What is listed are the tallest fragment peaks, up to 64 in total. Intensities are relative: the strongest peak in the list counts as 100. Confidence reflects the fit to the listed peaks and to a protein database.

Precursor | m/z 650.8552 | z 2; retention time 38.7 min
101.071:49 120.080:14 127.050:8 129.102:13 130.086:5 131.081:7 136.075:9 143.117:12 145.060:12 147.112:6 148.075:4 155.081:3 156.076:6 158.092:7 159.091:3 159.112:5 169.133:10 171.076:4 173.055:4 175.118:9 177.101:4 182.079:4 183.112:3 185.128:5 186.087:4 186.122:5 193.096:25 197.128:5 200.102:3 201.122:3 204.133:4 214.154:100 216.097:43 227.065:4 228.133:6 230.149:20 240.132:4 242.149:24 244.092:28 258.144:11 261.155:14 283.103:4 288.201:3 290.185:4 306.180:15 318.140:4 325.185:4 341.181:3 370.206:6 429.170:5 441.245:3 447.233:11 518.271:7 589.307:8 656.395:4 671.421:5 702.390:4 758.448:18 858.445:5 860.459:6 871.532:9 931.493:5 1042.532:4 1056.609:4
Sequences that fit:
#1 [+57.0215]-ALQASALAAWGGK (prob. 0.70)
Measured neutral mass: 1299.696 Da
Matched peaks: 214.154 -> a(2) | 101.071 -> a(1) | 242.149 -> b(2) | 261.155 -> y(3) | 129.102 -> y(1)-H2O | 447.233 -> y(4) | 589.307 -> y(6) | 518.271 -> y(5) | 370.206 -> b(3) | 860.459 -> y(9) | 147.112 -> y(1) | 931.493 -> y(10) | 130.086 -> y(1)-NH3 | 186.122 -> y(2)-H2O | 204.133 -> y(2) | 1042.532 -> y(11)-NH3 | 702.390 -> y(7) | 159.091 -> Imm-W | 441.245 -> b(4)

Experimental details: The sample: genotype: wild type. Digestion was done with trypsin. Fragmentation mode: HCD.